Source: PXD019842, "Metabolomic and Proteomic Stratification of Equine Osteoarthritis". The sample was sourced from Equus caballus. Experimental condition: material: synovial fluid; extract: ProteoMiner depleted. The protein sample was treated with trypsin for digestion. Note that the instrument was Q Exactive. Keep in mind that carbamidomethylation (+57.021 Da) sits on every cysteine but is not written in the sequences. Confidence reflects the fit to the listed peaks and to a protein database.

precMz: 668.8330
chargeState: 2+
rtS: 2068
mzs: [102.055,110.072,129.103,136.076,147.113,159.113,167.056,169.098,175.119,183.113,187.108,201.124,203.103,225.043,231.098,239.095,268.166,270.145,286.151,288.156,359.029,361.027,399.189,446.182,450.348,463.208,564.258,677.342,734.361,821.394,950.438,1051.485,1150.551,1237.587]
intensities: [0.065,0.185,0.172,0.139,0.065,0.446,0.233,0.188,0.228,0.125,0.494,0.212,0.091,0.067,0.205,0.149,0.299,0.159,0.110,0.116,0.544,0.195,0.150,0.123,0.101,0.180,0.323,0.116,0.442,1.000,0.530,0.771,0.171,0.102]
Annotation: 175.119 = y1 +R | 463.208 = y3 +CQ | 564.258 = y4 +T | 677.342 = y5 +L | 734.361 = y6 +G | 821.394 = y7 +S | 950.438 = y8 +Q(deam) | 1051.485 = y9 +T | 1150.551 = y10 +V | 1237.587 = y11 +S | 187.108 = b2 +VS | 286.151 = y2-17 | 446.182 = y3-17 | 169.098 = b2-18 | 268.166 = b3-18 | 159.113 = a2 | 183.113 = internal-VT-18 | 201.124 = internal-VT | 203.103 = internal-TQ(deam)-28 | 231.098 = internal-TQ(deam) | 270.145 = internal-SVT-18 | 288.156 = internal-SVT
Sequence: VSVTQ(deam)SGLTCQR
P(correct): 99%
Alternatives: n/a
Chemical formula: C53H93N17O21S | Calculated mass: 1335.6453 Da | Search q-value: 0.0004 | From protein: Plasminogen (PLG, A0A9L0SQ87) | Position in protein: 354-365 | Protein's organism: Equus caballus | Precursor neutral mass: 1335.651 Da | Residues the ladder does not order: C10-Q11